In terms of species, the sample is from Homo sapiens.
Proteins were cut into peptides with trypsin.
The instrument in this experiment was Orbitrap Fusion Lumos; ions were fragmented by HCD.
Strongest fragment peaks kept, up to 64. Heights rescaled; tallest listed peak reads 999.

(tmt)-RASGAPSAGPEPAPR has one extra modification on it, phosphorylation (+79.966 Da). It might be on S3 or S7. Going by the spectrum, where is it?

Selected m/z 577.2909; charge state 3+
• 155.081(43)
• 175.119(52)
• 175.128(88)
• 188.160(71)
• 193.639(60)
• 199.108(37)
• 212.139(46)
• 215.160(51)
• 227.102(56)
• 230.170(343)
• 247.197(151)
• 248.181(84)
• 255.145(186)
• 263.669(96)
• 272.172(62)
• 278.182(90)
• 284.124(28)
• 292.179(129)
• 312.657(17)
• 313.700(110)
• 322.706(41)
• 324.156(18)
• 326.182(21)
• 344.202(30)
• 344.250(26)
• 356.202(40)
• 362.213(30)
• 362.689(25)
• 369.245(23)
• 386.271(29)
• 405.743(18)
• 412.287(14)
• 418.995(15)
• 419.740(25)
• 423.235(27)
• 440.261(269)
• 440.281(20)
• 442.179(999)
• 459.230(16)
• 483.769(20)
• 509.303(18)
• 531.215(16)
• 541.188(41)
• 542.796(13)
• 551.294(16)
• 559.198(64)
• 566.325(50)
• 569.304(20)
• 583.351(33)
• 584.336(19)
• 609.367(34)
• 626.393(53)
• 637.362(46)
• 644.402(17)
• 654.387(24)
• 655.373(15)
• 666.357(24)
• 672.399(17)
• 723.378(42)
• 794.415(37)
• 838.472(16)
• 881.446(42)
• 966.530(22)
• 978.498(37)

Modification at S3 explains b3 2+ at 312.657, y9 at 881.446 and y10 at 978.498; modification at S7 does not. The modification is placed on S3, which gives (tmt)-RAS(ph)GAPSAGPEPAPR.

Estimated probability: 99%
Fragment annotation: 230.170: intact tag, 440.261: y4, 255.145: y2-NH3, 292.179: b4-H3PO4 2+, 263.669: b3-H3PO4 2+, 272.172: y2, 193.639: b1 2+, 175.119: y1, 723.378: y7, 881.446: y9, 978.498: y10, 794.415: y8, 583.351: b4-H3PO4, 386.271: b1, 284.124: GPE internal, 423.235: y4-NH3, 419.740: b7-H3PO4 2+, 654.387: b5-H3PO4, 666.357: y6, 966.530: b9-H3PO4, 326.182: y3-NH3, 483.769: b9-H3PO4 2+, 569.304: y5, 440.281: b2-NH3, 324.156: PEP internal, 312.657: b3 2+, 838.472: b7-H3PO4, 551.294: y5-H2O